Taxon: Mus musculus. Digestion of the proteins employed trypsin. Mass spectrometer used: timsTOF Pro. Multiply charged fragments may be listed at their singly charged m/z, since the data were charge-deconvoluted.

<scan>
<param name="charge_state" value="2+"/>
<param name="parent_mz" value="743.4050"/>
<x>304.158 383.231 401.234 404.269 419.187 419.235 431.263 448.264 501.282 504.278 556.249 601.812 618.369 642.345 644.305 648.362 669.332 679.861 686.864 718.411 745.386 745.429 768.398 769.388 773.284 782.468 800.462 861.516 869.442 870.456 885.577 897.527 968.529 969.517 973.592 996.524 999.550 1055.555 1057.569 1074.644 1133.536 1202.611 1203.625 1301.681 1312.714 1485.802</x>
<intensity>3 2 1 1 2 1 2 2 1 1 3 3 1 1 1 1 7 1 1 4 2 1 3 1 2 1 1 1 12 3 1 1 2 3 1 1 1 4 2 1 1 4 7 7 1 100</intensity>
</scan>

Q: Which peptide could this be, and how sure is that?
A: IAVFSVTVLHDER
Probability correct: 0.99
Alternative assignments: none

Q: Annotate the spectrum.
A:
- precursor, 1485.802
- y7, 869.442
- y11, 1301.681
- y5, 669.332
- y10, 1202.611
- b7, 718.411
- y9, 1055.555
- y4, 556.249
- y6, 768.398
- y10^2, 601.812
- y2, 304.158
- b4, 431.263
- y8, 968.529
- y3, 419.187
- y11-H2O^2, 642.345
- y12^2, 686.864

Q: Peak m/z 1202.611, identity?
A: m/z 1202.611 is identified as y10, representing the last 10 residues (FSVTVLHDER), charge 1+.

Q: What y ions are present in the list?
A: y2, y3, y4, y5, y6, y7, y8, y9, y10, y11 and y12.

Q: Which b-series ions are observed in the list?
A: b4 and b7.